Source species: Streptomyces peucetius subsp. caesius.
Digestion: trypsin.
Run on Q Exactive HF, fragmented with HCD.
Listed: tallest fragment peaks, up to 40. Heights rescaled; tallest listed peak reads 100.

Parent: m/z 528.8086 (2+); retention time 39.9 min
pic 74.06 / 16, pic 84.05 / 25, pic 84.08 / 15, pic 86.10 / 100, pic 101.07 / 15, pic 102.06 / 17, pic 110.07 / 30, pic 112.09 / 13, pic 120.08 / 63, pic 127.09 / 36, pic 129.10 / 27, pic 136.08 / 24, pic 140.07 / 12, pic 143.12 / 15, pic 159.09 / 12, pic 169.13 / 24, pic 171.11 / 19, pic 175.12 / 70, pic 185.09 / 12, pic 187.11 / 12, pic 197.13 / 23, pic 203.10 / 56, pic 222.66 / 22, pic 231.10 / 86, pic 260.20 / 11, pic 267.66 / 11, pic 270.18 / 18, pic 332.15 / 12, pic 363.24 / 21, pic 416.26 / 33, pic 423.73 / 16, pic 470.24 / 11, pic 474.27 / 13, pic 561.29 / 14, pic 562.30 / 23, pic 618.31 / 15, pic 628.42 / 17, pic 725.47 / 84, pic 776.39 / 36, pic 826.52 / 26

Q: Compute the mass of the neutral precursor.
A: The expression (m/z − 1.00728) × 2 evaluates to 1055.603 Da.

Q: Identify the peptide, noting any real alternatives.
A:
  TETPVLGLAR - secure

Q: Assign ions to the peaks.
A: 74.06 = a1+, 84.05 = imm E-H2O, 86.10 = imm L/I, 102.06 = imm E, 112.09 = imm R-NH3, 143.12 = int(LG-CO), 169.13 = int(PV-CO), 171.11 = int(LG), 175.12 = y1+, 197.13 = int(PV), 203.10 = a2+, 231.10 = b2+, 270.18 = int(VLG), 332.15 = b3+, 363.24 = y7++, 416.26 = y4+, 628.42 = y6+, 725.47 = y7+, 826.52 = y8+

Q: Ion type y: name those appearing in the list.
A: y1, y4, y6, y7 and y8.

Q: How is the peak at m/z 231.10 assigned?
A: What appears at m/z 231.10 is b2+, namely the first 2 residues (TE), charge 1+.

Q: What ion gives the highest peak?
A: At m/z 86.10 the ion is imm L/I, which denotes the immonium ion of leucine or isoleucine.